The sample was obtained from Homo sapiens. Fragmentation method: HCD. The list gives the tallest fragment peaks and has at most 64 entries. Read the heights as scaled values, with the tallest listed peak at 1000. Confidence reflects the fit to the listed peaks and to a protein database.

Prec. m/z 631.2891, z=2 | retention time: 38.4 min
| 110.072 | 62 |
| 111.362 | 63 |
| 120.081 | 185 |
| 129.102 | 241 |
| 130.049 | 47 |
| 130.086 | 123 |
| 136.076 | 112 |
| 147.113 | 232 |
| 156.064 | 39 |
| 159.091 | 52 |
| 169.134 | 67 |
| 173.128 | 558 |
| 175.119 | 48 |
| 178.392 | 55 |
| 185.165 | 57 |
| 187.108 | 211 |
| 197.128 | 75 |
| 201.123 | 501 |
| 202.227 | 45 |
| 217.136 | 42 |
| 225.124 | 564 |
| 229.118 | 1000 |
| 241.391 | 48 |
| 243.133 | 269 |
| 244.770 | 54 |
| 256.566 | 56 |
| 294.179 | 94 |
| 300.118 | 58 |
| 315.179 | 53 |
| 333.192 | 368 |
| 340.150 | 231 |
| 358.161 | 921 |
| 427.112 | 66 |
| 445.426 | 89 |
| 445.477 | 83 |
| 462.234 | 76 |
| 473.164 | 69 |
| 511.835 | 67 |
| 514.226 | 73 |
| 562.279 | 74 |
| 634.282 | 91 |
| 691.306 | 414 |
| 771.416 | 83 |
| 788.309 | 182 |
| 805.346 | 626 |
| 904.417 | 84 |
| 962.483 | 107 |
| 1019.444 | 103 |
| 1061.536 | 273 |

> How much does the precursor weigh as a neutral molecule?
The neutral mass is 1260.564 Da, from (m/z − 1.00728) × 2.

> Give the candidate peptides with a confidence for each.
[Acetyl]-SLDVNGGDEWK
Conf.: near certain, 99%
Competing matches: none

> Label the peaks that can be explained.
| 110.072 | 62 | [n/a]
| 111.362 | 63 | [n/a]
| 120.081 | 185 | [n/a]
| 129.102 | 241 | [y1-H2O]
| 130.049 | 47 | [b1]
| 130.086 | 123 | [y1-NH3]
| 136.076 | 112 | [n/a]
| 147.113 | 232 | [y1]
| 156.064 | 39 | [n/a]
| 159.091 | 52 | [imm(W)]
| 169.134 | 67 | [n/a]
| 173.128 | 558 | [n/a]
| 175.119 | 48 | [n/a]
| 178.392 | 55 | [n/a]
| 185.165 | 57 | [n/a]
| 187.108 | 211 | [n/a]
| 197.128 | 75 | [n/a]
| 201.123 | 501 | [internal-LD-CO]
| 202.227 | 45 | [n/a]
| 217.136 | 42 | [n/a]
| 225.124 | 564 | [b2-H2O]
| 229.118 | 1000 | [internal-LD]
| 241.391 | 48 | [n/a]
| 243.133 | 269 | [b2]
| 244.770 | 54 | [n/a]
| 256.566 | 56 | [n/a]
| 294.179 | 94 | [n/a]
| 300.118 | 58 | [n/a]
| 315.179 | 53 | [y2-H2O]
| 333.192 | 368 | [y2]
| 340.150 | 231 | [b3-H2O]
| 358.161 | 921 | [b3]
| 427.112 | 66 | [n/a]
| 445.426 | 89 | [n/a]
| 445.477 | 83 | [n/a]
| 462.234 | 76 | [y3]
| 473.164 | 69 | [n/a]
| 511.835 | 67 | [n/a]
| 514.226 | 73 | [n/a]
| 562.279 | 74 | [n/a]
| 634.282 | 91 | [y5]
| 691.306 | 414 | [y6]
| 771.416 | 83 | [n/a]
| 788.309 | 182 | [n/a]
| 805.346 | 626 | [y7]
| 904.417 | 84 | [y8]
| 962.483 | 107 | [n/a]
| 1019.444 | 103 | [y9]
| 1061.536 | 273 | [n/a]